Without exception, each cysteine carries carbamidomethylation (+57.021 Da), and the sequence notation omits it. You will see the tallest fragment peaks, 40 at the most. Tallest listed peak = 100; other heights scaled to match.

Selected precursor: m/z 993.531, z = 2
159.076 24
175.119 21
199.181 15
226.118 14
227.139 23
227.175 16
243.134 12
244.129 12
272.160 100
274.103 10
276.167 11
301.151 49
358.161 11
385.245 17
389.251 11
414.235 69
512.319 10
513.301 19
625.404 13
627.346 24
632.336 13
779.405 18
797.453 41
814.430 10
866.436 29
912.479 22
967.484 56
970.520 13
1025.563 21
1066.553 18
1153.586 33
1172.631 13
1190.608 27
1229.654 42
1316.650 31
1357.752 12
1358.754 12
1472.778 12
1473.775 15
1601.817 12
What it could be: {"SALLEDKGFLDGLNVIN(-17.03)GK": 0.70}
Assigned peaks: 301.151 (y3); 414.235 (y4); 513.301 (y5); 627.346 (y6); 797.453 (y8); 912.479 (y9); 1025.563 (y10); 1172.631 (y11); 1229.654 (y12); 1357.752 (y13); 1472.778 (y14); 1601.817 (y15); 159.076 (b2); 272.160 (b3); 385.245 (b4); 814.430 (b8); 199.181 (int(LL-CO)); 227.175 (int(LL)); 243.134 (int(LE)); 244.129 (int(DK)); 358.161 (int(LED)); 1358.754 (y13+i); 1473.775 (y14+i)

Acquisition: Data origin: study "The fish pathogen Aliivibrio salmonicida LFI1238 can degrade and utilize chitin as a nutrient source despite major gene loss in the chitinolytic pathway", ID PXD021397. Taxonomy: Aliivibrio salmonicida LFI1238. Cleaved with trypsin. The instrument in this experiment was Q Exactive; ions were fragmented by HCD.